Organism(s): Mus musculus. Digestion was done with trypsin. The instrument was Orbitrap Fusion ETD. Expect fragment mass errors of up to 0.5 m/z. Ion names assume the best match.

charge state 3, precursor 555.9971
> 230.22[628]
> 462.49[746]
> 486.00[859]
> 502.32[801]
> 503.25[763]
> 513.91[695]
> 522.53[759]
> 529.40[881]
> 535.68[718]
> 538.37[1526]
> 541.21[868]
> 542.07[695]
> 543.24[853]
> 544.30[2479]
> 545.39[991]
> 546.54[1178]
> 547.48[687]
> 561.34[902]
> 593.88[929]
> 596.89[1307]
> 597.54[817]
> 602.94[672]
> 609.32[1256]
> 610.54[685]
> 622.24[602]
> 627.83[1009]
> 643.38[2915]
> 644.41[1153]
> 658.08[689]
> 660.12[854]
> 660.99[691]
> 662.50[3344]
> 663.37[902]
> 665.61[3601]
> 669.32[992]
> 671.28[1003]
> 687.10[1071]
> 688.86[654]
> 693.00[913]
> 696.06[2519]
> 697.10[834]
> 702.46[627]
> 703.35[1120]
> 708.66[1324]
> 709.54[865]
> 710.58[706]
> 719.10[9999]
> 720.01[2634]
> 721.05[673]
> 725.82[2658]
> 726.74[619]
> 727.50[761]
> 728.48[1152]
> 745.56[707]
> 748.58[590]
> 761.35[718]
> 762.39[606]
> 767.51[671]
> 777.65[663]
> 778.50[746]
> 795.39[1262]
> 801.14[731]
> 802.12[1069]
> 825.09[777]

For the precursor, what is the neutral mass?
Computed: 1664.969 Da. Method: (m/z − 1.00728) × 3.

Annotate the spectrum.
{"y13(2+)": 719.10, "y12(2+)": 662.50, "y11(2+)": 596.89, "y10(2+)": 561.34, "y5": 502.32, "b2": 230.22}

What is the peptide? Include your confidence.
{"TKIMAPVYFILGGKK": "99%"}